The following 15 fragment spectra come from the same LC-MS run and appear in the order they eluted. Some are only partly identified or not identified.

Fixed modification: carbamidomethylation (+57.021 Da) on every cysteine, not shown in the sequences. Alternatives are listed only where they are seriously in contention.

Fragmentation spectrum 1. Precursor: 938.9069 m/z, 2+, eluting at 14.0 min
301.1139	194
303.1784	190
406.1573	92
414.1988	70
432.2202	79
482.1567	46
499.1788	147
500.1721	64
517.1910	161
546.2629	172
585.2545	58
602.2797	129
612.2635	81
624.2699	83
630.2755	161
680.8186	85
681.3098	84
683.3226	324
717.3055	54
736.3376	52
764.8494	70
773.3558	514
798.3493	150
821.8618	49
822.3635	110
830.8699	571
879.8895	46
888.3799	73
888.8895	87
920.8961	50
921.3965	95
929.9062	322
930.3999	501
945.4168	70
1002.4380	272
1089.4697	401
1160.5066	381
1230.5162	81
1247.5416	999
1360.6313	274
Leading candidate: TDN[+0.9840]GQISASGFDHNEQR (prob. 99%)
Ions assigned: 301.1139 internal-N[+0.9840]GQ, 303.1784 y2, 414.1988 internal-N[+0.9840]GQI, 432.2202 y3, 499.1788 b5-H2O, 517.1910 b5, 546.2629 y4, 602.2797 a6, 612.2635 b6-H2O, 624.2699 y11++, 630.2755 b6, 680.8186 y12++, 683.3226 y5, 717.3055 b7, 736.3376 y13-NH3++, 764.8494 y14-NH3++, 773.3558 y14++, 798.3493 y6, 821.8618 y15-H2O++, 822.3635 y15-NH3++, 830.8699 y15++, 888.3799 y16++, 888.8895 y16++ iso1, 929.9062 p-H2O++, 930.3999 p-NH3++, 945.4168 y7, 1002.4380 y8, 1089.4697 y9, 1160.5066 y10, 1230.5162 y11-NH3, 1247.5416 y11, 1360.6313 y12

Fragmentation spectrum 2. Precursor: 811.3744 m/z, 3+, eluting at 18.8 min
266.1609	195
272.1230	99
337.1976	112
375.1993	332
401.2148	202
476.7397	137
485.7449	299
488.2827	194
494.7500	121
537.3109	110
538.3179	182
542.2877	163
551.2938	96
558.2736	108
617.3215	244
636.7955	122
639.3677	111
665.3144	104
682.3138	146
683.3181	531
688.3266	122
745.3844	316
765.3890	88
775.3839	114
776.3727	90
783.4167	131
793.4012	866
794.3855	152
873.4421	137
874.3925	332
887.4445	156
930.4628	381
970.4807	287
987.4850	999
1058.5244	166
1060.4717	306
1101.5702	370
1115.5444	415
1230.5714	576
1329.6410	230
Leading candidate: ASGQTQIKDNNDVWGEATDPER isolated at M+1 (prob. 60%); or something unlisted (prob. 40%)
Ions assigned: 401.2148 y3, 636.7955 b12++, 688.3266 y6, 874.3925 y8, 1060.4717 y9

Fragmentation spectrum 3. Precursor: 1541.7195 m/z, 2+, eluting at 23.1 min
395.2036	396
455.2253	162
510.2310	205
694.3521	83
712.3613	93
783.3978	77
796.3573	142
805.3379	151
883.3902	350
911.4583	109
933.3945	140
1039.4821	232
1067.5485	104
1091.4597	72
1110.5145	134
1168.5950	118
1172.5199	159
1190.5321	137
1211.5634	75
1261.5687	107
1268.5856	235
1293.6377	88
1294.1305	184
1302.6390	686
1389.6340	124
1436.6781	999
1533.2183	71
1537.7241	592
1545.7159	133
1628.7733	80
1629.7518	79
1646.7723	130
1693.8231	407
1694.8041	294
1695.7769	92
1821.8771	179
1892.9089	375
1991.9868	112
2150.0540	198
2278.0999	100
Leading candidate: DSFEPGTAQGTVAQGVTPAGTAGVSGTQN[+0.9840]GYR (prob. 99%)
Ions assigned: 395.2036 y3, 455.2253 internal-PGTAQ, 510.2310 y4, 796.3573 y7, 805.3379 b8, 883.3902 y8, 933.3945 b9, 1039.4821 y10, 1091.4597 b11, 1110.5145 y11, 1172.5199 b12-H2O, 1190.5321 b12, 1211.5634 y12, 1261.5687 b13, 1268.5856 y13, 1293.6377 y28-H2O++, 1294.1305 y28-NH3++, 1302.6390 y28++, 1389.6340 b14, 1436.6781 y15, 1533.2183 p-NH3++, 1537.7241 y16, 1545.7159 b16, 1629.7518 b17-NH3, 1646.7723 b17, 1693.8231 y18, 1821.8771 y19, 1892.9089 y20, 1991.9868 y21, 2150.0540 y23, 2278.0999 y24

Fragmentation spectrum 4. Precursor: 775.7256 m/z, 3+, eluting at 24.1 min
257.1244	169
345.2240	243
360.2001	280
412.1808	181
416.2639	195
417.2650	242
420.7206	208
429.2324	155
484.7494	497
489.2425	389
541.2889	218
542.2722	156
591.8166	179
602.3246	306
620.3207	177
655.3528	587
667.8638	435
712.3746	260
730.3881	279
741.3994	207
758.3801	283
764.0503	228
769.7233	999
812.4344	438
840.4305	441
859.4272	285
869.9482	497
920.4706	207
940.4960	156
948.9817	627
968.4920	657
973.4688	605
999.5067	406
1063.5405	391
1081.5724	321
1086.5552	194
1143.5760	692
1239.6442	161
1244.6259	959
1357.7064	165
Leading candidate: QAGATGTN[+0.9840]AAFPAERPNPLDAVR (prob. 90%)
Ions assigned: 257.1244 b3, 345.2240 y3, 412.1808 b5-NH3, 667.8638 y12++, 741.3994 y13++, 769.7233 p-H2O+++, 812.4344 y15++, 869.9482 y16++, 920.4706 y17++, 948.9817 y18++, 999.5067 y19++, 1063.5405 y21++

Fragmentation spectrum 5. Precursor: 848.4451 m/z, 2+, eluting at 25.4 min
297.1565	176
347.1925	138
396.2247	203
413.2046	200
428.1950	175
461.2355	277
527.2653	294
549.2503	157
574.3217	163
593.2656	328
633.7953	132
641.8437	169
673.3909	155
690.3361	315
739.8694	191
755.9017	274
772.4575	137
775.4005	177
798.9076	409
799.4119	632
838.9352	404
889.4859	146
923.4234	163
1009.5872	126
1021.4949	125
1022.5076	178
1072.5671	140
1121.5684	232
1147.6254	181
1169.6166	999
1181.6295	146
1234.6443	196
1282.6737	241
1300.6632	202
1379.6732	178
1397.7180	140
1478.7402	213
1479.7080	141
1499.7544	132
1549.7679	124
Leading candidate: VPAQMPPEAPPELVAK plus a sodium ion in place of a proton (+21.982 Da), site not determined (prob. 90%)
Ions assigned: 297.1565 internal-PAQ, 396.2247 b4, 428.1950 internal-PAQM, 527.2653 b5, 798.9076 y15++, 799.4119 y15++ iso1, 1072.5671 y10, 1169.6166 y11, 1300.6632 y12, 1379.6732 b13, 1478.7402 b14, 1499.7544 y14, 1549.7679 b15

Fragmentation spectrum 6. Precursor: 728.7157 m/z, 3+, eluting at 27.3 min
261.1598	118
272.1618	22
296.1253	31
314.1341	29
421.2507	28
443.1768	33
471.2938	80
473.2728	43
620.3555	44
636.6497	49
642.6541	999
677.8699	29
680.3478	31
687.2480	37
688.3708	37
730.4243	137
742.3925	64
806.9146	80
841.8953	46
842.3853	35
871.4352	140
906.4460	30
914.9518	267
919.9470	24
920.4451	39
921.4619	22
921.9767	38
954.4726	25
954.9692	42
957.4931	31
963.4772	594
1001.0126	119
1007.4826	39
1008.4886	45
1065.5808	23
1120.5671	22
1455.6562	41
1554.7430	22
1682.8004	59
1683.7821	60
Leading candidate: ALSAAETGHLLISTMNTPSAAK (prob. 90%)
Ions assigned: 272.1618 b3, 473.2728 y5, 688.3708 y7, 742.3925 y14++, 920.4451 y9, 921.4619 y18++, 1007.4826 y10, 1008.4886 y10 iso1, 1120.5671 y11

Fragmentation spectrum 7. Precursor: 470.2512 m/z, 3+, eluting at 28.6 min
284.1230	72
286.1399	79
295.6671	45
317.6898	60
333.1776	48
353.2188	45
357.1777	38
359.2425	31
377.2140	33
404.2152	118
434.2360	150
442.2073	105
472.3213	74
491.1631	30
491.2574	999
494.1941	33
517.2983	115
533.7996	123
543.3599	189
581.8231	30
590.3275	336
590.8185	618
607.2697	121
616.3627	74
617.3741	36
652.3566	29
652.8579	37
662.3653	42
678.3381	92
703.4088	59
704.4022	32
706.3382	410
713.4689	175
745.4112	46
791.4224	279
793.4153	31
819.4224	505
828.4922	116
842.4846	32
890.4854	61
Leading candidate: DLNEIVLVGGTTR with a sodium ion in place of a proton (+21.982 Da) (unlocalised) (prob. 90%)
Ions assigned: 295.6671 y6++, 377.2140 y3, 434.2360 y4, 491.2574 y5, 533.7996 y10++, 590.3275 y6, 590.8185 y11++, 607.2697 b5, 703.4088 y7, 706.3382 b6, 791.4224 a7, 819.4224 b7

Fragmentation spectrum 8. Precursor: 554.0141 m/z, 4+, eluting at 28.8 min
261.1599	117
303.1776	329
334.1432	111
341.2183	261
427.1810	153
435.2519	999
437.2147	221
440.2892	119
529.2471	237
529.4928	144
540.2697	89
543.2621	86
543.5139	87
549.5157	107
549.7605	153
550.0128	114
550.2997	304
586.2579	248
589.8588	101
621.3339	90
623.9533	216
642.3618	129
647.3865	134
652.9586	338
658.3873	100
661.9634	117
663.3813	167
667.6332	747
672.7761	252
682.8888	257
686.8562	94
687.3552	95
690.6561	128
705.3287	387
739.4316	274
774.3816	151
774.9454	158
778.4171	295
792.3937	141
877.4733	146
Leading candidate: VLMLGDFTGQEDARPLEQR with a calcium ion in place of two protons (+37.947 Da); the site is not settled (prob. 40%); or something unlisted (prob. 60%)
Ions assigned: 303.1776 y2, 435.2519 y7++, 529.2471 y18++++, 529.4928 y18++++ iso1, 549.5157 p-H2O++++, 549.7605 p-NH3++++, 550.0128 p-NH3++++ iso1, 586.2579 y15+++, 623.9533 y16+++, 642.3618 y5, 667.6332 y17+++, 705.3287 y18+++

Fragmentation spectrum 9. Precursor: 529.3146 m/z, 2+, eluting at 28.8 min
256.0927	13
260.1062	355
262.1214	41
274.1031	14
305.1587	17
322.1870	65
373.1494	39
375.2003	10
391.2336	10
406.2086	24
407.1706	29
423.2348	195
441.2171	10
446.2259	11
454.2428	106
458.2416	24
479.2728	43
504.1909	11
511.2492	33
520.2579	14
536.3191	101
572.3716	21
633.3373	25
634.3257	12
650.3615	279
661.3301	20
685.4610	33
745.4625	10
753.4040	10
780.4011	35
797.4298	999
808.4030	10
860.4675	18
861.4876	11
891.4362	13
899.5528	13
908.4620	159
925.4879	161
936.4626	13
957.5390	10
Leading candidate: ASDVLAGLIAK (prob. 65%); or something unlisted (prob. 35%)
Ions assigned: 256.0927 b3-H2O, 274.1031 b3, 572.3716 y6, 685.4610 y7, 899.5528 y9

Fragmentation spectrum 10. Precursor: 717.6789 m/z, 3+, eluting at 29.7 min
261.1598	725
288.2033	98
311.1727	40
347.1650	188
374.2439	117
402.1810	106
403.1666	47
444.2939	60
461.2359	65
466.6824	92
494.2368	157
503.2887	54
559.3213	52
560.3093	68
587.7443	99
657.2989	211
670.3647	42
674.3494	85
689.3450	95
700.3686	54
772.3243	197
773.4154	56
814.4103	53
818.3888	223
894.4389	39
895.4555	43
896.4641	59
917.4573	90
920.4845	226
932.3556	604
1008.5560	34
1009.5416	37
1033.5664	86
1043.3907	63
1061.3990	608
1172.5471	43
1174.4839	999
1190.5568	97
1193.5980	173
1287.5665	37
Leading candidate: VIDGPFANFN[+0.9840]GTVEEVNAEK (prob. 90%)
Ions assigned: 461.2359 y4, 560.3093 y5, 689.3450 y6, 700.3686 b7, 814.4103 b8, 818.3888 y7, 917.4573 y8, 1172.5471 y11-H2O, 1190.5568 y11

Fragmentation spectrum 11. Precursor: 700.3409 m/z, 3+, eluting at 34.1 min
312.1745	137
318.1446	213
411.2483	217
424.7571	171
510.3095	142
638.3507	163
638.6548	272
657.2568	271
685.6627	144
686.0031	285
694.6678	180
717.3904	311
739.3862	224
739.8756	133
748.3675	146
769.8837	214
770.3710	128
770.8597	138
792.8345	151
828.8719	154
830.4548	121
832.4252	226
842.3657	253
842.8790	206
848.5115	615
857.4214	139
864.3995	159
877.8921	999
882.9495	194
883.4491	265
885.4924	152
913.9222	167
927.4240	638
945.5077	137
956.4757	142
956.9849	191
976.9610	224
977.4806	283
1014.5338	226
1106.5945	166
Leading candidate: GEFNIGMAAATPDGLTVAVVK + a calcium ion in place of two protons (+37.947 Da) (site open) (prob. 30%); or something unlisted (prob. 70%)
Ions assigned: 694.6678 p-NH3+++, 769.8837 y16++, 883.4491 y18++, 956.9849 y19++

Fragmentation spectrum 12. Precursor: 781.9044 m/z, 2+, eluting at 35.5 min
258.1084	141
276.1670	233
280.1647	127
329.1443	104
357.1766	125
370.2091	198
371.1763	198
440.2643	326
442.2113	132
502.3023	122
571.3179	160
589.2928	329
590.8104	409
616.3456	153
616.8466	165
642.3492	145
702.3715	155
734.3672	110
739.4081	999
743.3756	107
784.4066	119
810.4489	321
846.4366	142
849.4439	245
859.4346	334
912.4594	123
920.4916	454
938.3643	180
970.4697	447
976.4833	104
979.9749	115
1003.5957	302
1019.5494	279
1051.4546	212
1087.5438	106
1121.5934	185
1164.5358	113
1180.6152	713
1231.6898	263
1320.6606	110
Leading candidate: LEGGWVAFLPTDTR isolated at M+1 (prob. 99%)
Ions assigned: 276.1670 y2, 357.1766 b4, 589.2928 y5, 702.3715 y6, 849.4439 y7, 1019.5494 y9

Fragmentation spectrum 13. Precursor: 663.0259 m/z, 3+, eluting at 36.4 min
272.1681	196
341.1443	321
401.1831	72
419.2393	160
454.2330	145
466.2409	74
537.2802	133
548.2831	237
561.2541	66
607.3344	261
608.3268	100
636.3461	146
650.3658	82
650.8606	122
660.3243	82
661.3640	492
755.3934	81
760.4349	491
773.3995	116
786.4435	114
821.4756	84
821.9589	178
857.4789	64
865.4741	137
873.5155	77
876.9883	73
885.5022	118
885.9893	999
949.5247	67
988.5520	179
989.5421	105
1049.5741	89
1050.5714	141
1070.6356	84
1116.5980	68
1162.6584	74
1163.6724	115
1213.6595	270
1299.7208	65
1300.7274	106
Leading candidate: AVSTSDVLPQDIVIEFPR isolated at M+1 (prob. 99%)
Ions assigned: 272.1681 y2, 341.1443 internal-PQD, 419.2393 y3, 454.2330 internal-LPQD, 548.2831 y4, 561.2541 b6, 607.3344 y10++, 660.3243 b7, 661.3640 y5, 755.3934 b8-H2O, 760.4349 y6, 773.3995 b8, 873.5155 y7, 988.5520 y8, 1116.5980 y9, 1213.6595 y10

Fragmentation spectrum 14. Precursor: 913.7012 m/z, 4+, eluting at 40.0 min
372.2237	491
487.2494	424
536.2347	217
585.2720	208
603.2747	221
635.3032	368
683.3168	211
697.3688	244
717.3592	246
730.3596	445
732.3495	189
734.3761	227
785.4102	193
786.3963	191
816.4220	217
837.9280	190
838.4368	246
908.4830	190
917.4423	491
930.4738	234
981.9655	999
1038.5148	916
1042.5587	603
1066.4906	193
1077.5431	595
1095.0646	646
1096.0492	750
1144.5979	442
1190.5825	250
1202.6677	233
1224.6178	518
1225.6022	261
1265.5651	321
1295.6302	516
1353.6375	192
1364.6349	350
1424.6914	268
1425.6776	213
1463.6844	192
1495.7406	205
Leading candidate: VSAYDVVEETN[+0.9840]GVVLLECNEEVTQEKVDELLK (prob. 80%); or something unlisted (prob. 20%)
Ions assigned: 487.2494 internal-TQEK, 536.2347 b5, 635.3032 b6, 730.3596 y18+++, 734.3761 b7, 917.4423 y15++, 930.4738 y24+++, 981.9655 y16++, 1038.5148 y17++, 1095.0646 y18++, 1144.5979 y19++, 1202.6677 y10, 1265.5651 b12, 1364.6349 b13, 1463.6844 b14

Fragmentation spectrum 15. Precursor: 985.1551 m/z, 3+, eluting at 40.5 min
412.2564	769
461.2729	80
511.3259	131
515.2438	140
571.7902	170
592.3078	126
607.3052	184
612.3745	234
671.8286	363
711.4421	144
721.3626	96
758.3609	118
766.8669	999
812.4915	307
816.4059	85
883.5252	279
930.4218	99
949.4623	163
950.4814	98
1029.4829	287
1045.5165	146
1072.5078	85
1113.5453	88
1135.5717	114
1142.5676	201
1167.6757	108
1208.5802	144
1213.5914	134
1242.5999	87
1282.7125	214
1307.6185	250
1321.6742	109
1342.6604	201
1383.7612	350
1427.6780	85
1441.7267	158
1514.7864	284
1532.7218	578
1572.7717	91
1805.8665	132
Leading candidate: AGTSVMLWQAYLVPQGDSVEDIMVQSK isolated at M+1 (prob. 90%)
Ions assigned: 461.2729 y4, 592.3078 y5, 758.3609 y14-NH3++, 766.8669 y14++, 816.4059 y15++, 949.4623 y8, 1045.5165 b10, 1135.5717 y10, 1208.5802 b11, 1307.6185 y12, 1321.6742 b12, 1532.7218 y14

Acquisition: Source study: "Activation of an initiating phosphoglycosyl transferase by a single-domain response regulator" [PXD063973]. Origin (species): Myxococcus xanthus DK 1622. Proteins were proteolysed with trypsin. Fragment spectra were generated by HCD and measured on Orbitrap Exploris 480.